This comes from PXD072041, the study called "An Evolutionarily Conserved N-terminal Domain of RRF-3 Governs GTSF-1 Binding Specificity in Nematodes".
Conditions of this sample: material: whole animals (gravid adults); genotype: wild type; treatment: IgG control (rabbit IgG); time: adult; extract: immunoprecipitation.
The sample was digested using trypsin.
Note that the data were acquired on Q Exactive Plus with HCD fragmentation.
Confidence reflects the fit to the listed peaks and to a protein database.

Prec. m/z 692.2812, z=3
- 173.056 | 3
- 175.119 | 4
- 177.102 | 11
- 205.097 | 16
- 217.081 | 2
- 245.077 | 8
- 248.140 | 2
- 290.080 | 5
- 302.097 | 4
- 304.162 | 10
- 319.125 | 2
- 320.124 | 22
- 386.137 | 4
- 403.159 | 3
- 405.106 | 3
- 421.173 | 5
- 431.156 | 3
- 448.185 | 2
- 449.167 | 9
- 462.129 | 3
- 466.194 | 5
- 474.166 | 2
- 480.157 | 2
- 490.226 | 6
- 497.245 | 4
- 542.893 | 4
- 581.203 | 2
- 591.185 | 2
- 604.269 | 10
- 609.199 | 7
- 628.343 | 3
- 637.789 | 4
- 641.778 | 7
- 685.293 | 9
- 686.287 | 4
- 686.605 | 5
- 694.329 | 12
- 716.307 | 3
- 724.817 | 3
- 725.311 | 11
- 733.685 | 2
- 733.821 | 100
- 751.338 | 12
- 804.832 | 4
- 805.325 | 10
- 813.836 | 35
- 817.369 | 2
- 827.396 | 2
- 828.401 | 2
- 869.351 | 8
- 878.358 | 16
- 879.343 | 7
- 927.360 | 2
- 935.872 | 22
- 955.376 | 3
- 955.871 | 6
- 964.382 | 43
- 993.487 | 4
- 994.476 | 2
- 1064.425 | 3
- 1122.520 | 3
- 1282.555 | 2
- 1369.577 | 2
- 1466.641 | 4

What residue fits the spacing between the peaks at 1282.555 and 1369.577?
Taking the difference yields 87.022, in agreement with serine (S), residue mass 87.032.

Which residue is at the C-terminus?
R (arginine).

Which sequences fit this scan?
FGDEC[Carbamidomethyl]PSC[Carbamidomethyl]ENKFNGEER (99%)

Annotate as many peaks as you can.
{"int. GD": 173.056, "y1": 175.119, "a2": 177.102, "b2": 205.097, "int. DE-CO": 217.081, "int. DE": 245.077, "int. EC[Carbamidomethyl]": 290.080, "int. GDE": 302.097, "y2": 304.162, "b3": 320.124, "int. DEC[Carbamidomethyl]": 405.106, "a4": 421.173, "b4-H2O": 431.156, "int. FNGE": 448.185, "b4": 449.167, "int. GDEC[Carbamidomethyl]": 462.129, "int. EC[Carbamidomethyl]PS": 474.166, "y4": 490.226, "y8²⁺": 497.245, "a5": 581.203, "b5-H2O": 591.185, "y5": 604.269, "b5": 609.199, "y10²⁺": 641.778, "y11²⁺": 685.293, "precursor-NH3³⁺": 686.605, "int. PSC[Carbamidomethyl]ENK": 716.307, "y12-H2O²⁺": 724.817, "y12-NH3²⁺": 725.311, "y12²⁺": 733.821, "y6": 751.338, "y13-H2O²⁺": 804.832, "y13-NH3²⁺": 805.325, "y13²⁺": 813.836, "y14-H2O²⁺": 869.351, "y14²⁺": 878.358, "y15-NH3²⁺": 927.360, "y15²⁺": 935.872, "y16-H2O²⁺": 955.376, "y16-NH3²⁺": 955.871, "y16²⁺": 964.382, "y9": 1122.520, "y10": 1282.555, "y11": 1369.577, "y12": 1466.641}

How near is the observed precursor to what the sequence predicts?
The expected m/z is 692.2792, making the error +2.9 ppm.